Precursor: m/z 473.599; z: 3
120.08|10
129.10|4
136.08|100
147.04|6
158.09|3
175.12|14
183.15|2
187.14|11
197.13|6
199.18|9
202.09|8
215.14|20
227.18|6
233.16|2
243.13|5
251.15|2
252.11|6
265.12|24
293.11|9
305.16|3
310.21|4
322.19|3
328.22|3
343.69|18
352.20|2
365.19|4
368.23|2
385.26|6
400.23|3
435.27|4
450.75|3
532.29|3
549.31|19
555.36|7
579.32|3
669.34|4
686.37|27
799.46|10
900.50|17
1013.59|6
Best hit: YEILTIHNLFR, probability 99%
Mods: none
Elemental formula: C67H103N17O17
Calculated monoisotopic mass: 1417.7718 Da
Share of listed intensity explained: 90%
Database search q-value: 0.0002
Order not shown by the fragments: Y1-E2
Interpreted peaks: 120.08 [imm. F]; 136.08 [imm. Y]; 158.09 [y1-NH3]; 175.12 [y1]; 187.14 [int(LT-CO)]; 197.13 [int(LT-H2O)]; 199.18 [int(IL-CO)]; 215.14 [int(LT)]; 227.18 [int(IL)]; 243.13 [int(EI)]; 251.15 [int(IH)]; 252.11 [int(HN)]; 265.12 [a2]; 293.11 [b2]; 305.16 [y2-NH3]; 310.21 [int(ILT-H2O)]; 322.19 [y2]; 328.22 [int(ILT)]; 343.69 [y5²⁺]; 352.20 [int(TIH)]; 365.19 [int(IHN)]; 400.23 [y6²⁺]; 435.27 [y3]; 450.75 [y7²⁺]; 532.29 [y4-NH3]; 549.31 [y4]; 669.34 [y5-NH3]; 686.37 [y5]; 799.46 [y6]; 900.50 [y7]; 1013.59 [y8]

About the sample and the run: Protease for the digest: trypsin. Tandem mass spectra were obtained on Q Exactive.